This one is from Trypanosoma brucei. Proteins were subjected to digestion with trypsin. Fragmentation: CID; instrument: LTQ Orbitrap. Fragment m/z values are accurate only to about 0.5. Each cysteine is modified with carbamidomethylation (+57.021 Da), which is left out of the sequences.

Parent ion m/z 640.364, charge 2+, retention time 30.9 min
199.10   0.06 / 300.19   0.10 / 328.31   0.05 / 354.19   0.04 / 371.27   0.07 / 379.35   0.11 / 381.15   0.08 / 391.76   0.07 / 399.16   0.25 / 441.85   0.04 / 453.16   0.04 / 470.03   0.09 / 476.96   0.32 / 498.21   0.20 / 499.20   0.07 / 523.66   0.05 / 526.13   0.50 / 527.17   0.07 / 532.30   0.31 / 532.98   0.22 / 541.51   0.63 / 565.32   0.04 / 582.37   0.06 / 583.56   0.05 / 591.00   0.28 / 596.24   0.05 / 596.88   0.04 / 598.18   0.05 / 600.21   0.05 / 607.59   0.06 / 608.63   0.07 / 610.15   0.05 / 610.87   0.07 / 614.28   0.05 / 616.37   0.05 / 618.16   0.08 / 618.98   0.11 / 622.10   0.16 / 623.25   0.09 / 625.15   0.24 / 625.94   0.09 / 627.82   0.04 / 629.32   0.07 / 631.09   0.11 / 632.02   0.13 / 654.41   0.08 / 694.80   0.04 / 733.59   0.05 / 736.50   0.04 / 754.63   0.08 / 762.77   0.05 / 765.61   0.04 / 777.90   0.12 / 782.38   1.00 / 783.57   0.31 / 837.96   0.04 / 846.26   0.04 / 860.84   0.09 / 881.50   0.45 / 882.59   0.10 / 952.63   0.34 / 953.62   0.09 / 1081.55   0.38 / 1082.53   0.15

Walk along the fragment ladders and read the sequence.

Since the precursor at m/z 640.364 has charge 2+, its neutral mass is 1278.713 Da.

y-ion ladder, read starting at the C-terminus, from H2O plus a proton (19.018):
y(n) 379.35: +360.33 = a gap, left open
y(n) 526.13: +146.78 = F
y(n) 654.41: +128.28 = K/Q
y(n) 782.38: +127.97 = K/Q
y(n) 881.50: +99.12 = V
y(n) 952.63: +71.13 = A
y(n) 1081.55: +128.92 = E
The whole peptide (MH+) lies 198.17 above the last y ion, matching possibly P + T, or V + V

b series read N-terminus first; origin at a proton (1.007):
b2 199.10: +198.09 = possibly P + T, or V + V
b4 399.16: +200.06 = possibly A + E, or L/I + S, or T + V
b5 498.21: +99.05 = V

Result: <198.09>EAV(K/Q)(K/Q)F<360.33>, incomplete where a mass is shown.

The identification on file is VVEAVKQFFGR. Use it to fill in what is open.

198.09 Da is VV, whose residues add up to 198.137.
360.33 Da is FGR, whose residues add up to 360.191.
Its calculated mass is 1278.708 Da, and the precursor gives 1278.713.

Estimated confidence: 0.99
Matched peaks:
199.10  b2
300.19  a3
371.27  a4
379.35  y3
381.15  b4-H2O
391.76  y6++
399.16  b4
476.96  y8++
498.21  b5
499.20  b5 isotope
526.13  y4
527.17  y4 isotope
532.30  y9-H2O++
541.51  y9++
591.00  y10++
631.09  parent-H2O++
654.41  y5
736.50  b7-H2O
782.38  y6
783.57  y6 isotope
881.50  y7
882.59  y7 isotope
952.63  y8
953.62  y8 isotope
1081.55  y9
1082.53  y9 isotope